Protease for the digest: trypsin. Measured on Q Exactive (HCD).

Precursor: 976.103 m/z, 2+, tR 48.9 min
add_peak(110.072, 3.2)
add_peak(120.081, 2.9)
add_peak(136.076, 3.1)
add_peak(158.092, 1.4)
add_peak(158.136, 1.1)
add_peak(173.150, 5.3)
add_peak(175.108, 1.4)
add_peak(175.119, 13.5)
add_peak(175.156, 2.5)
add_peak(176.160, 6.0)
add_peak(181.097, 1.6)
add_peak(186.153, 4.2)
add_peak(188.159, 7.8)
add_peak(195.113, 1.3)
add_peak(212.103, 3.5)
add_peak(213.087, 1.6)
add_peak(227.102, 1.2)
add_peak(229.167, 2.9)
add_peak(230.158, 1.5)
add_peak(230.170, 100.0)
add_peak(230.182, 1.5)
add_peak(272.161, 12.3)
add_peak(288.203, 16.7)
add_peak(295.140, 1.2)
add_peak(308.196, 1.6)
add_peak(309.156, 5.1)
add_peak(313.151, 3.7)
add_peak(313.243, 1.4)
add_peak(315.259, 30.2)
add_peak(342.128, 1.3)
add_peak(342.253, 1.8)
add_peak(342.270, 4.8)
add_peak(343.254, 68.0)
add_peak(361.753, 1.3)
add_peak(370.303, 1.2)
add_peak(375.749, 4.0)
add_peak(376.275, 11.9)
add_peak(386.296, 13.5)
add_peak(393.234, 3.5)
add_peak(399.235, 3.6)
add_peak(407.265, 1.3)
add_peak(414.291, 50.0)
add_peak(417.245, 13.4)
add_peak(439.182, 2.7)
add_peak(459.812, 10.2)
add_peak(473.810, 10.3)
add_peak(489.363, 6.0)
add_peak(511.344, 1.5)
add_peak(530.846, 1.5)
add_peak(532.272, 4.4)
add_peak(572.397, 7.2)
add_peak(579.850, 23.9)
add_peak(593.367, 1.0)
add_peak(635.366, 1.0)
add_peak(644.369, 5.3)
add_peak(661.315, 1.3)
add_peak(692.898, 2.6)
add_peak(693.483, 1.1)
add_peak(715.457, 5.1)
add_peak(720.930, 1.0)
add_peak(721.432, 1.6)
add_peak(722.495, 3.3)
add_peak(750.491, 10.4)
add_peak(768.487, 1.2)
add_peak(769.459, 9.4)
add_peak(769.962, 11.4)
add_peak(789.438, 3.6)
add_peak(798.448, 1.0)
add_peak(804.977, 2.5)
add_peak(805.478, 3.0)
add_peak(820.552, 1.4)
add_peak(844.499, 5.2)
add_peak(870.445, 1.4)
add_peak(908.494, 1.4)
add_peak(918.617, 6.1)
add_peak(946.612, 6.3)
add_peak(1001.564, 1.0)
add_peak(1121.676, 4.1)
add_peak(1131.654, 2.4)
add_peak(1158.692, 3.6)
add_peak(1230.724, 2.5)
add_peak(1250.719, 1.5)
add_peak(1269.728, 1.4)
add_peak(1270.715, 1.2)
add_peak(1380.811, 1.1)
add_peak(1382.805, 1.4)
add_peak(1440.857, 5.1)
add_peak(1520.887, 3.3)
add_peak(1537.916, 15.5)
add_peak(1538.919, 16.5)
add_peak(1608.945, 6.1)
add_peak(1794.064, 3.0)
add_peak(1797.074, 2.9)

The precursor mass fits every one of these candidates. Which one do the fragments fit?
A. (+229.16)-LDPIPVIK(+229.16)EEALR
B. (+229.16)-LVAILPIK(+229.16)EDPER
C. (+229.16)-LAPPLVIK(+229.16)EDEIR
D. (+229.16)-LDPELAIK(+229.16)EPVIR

Answer: C
Per candidate, the matched b and y ions number 5 for A, 4 for B, 17 for C and 5 for D.

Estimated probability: 0.99
Ions assigned: y1-NH3+ = 158.092, y1+ = 175.119, internal PP = 195.113, intact tag = 230.170, y2+ = 288.203, internal PPL = 308.196, a1+ = 315.259, b1+ = 343.254, a2+ = 386.296, y3-H2O+ = 399.235, internal PPLV = 407.265, b2+ = 414.291, y3+ = 417.245, b3+ = 511.344, y4+ = 532.272, y5+ = 661.315, y10++ = 720.930, y10++ M+1 = 721.432, y11++ = 769.459, y11++ M+1 = 769.962, y12++ = 804.977, y12++ M+1 = 805.478, b6+ = 820.552, y7+ = 1131.654, y8+ = 1230.724, y10+ = 1440.857, y11-NH3+ = 1520.887, y11+ = 1537.916, y11+ M+1 = 1538.919, y12+ = 1608.945